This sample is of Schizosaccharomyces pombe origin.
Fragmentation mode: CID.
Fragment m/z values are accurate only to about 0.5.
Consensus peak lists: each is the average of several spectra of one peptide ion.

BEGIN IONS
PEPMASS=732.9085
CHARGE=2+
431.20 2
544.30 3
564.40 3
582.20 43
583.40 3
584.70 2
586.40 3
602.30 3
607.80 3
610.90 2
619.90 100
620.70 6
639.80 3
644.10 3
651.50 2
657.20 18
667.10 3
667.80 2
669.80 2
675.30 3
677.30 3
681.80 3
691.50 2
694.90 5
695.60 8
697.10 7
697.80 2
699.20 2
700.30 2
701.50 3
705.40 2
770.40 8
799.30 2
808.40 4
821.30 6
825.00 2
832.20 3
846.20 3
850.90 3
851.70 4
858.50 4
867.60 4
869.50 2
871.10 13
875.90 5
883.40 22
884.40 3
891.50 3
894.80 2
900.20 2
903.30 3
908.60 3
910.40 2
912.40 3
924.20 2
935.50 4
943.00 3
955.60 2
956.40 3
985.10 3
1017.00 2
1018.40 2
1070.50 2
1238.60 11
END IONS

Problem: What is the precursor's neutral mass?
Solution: Neutral mass: 1463.802 Da; formula: (m/z − 1.00728) × 2.

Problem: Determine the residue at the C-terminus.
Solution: Histidine [H].

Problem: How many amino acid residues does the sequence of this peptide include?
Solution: Its length is 13 residues.

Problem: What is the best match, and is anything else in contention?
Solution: LIPADFLIPIESH
Posterior probability: 0.99

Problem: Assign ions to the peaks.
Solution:
* 582.20 = y(5)
* 619.90 = y(11)^2+
* 657.20 = b(6)
* 677.30 = y(6)-H2O
* 770.40 = b(7)
* 808.40 = y(7)
* 883.40 = b(8)
* 884.40 = b(8) isotope
* 1070.50 = y(9)
* 1238.60 = y(11)

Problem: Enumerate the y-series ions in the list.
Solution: y5, y7, y9 and y11.

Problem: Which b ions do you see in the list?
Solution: b6, b7 and b8.

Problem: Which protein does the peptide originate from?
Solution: Glucose-6-phosphate isomerase (pgi1, P78917), residues 406 to 418.